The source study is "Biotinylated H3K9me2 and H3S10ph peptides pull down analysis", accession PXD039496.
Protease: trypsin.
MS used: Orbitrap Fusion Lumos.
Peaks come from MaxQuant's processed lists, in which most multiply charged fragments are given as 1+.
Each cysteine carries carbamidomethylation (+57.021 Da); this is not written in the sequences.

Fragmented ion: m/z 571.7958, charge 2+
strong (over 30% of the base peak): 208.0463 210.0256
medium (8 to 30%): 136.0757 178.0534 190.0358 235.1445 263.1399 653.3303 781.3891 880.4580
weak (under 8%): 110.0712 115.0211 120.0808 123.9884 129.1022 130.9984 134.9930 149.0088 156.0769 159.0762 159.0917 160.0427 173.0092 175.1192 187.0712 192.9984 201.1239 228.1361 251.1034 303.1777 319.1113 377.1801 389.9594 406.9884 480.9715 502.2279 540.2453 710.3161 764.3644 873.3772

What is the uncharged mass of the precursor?
1141.577 Da; that is (m/z − 1.00728) times 2.

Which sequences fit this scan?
{"YVVQLYSDR": "99%"}

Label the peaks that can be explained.
136.0757 -> immonium Y | 175.1192 -> y1 | 235.1445 -> a2 | 263.1399 -> b2 | 377.1801 -> y3 | 540.2453 -> y4 | 653.3303 -> y5 | 764.3644 -> y6-NH3 | 781.3891 -> y6 | 880.4580 -> y7